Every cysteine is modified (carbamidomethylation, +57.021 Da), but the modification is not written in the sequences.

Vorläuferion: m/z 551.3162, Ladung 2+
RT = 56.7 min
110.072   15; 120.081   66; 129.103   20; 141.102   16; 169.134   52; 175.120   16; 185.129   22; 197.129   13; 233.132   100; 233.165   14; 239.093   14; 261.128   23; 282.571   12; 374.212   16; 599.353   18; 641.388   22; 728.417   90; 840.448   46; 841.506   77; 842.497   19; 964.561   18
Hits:
1. M[Oxidation]LISILTER[Label:13C(6)15N(4)] (prob. 99%)
PTMs: oxidation on M1 and a heavy SILAC label on R9
Chemical formula: C41[13C]6H86N8[15N]4O15S
Error: +3.6 ppm
Explained intensity: 53%
From protein: Annexin A3 (ANXA3, P12429)
Residues the ladder does not order: M1-L2, I5-E8
Peak assignments: {"a2": 233.132, "y6": 728.417, "y7": 841.506, "b2": 261.128, "y5": 641.388, "y1": 185.129, "b3": 374.212, "b2-CH4SO": 197.129}

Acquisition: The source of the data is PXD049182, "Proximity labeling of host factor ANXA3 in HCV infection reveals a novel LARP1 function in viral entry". Protease used: trypsin. The mass spectrometer used was Q Exactive, with HCD as the fragmentation method.